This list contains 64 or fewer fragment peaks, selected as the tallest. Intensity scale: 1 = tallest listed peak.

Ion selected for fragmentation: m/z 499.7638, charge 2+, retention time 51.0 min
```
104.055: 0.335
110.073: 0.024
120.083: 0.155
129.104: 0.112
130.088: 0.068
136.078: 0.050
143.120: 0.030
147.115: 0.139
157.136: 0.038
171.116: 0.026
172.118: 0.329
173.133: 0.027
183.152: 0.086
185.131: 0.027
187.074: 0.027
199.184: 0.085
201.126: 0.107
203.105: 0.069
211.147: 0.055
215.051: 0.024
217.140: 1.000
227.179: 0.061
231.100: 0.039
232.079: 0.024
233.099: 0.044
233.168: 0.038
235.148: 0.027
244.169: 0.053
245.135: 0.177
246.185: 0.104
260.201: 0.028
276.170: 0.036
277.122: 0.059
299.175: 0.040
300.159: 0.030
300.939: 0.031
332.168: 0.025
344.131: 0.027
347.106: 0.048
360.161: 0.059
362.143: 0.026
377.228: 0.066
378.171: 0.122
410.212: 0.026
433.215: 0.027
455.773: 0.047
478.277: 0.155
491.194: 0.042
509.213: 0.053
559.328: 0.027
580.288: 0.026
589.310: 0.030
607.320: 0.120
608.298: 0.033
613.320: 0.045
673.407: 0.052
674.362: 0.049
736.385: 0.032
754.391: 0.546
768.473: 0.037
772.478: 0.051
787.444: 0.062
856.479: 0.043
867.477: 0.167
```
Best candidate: MLFETMVK (0.99)
Molecular formula: C45H75N9O12S2; Theoretical neutral mass: 997.4977 Da; Precursor mass error: +15.4 ppm; Matched intensity: 66%; Bond coverage: 7 of 7; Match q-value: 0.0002; Protein match: Branched-chain amino acid dehydrogenase (bcd, A0A1D2KIR8); Residues: 1-8; Protein's organism: Brochothrix thermosphacta; Measured neutral mass: 997.513 Da; Residues whose order the peaks leave open: none
Ions assigned: 147.12 y1, 246.19 y2, 377.23 y3, 478.28 y4, 607.32 y5, 754.39 y6, 867.48 y7, 245.14 b2, 129.10 y1-18, 130.09 y1-17, 589.31 y5-18, 736.39 y6-18, 217.14 a2, 203.11 internal-ET-28, 231.10 internal-ET, 233.10 internal-TM, 277.12 internal-FE, 332.17 internal-TMV, 344.13 internal-ETM-18, 360.16 internal-FET-18, 362.14 internal-ETM, 378.17 internal-FET, 509.21 internal-FETM, 104.06 immonium M, 120.08 immonium F

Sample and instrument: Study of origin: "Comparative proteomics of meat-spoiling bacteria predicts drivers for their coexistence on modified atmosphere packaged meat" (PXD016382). Conditions of this sample: material: bacterial cells; medium: meat simulation medium; time: exponential growth phase. Enzyme used for proteolysis: trypsin. For these measurements the instrument was Q Exactive HF-X and fragmentation was done by HCD.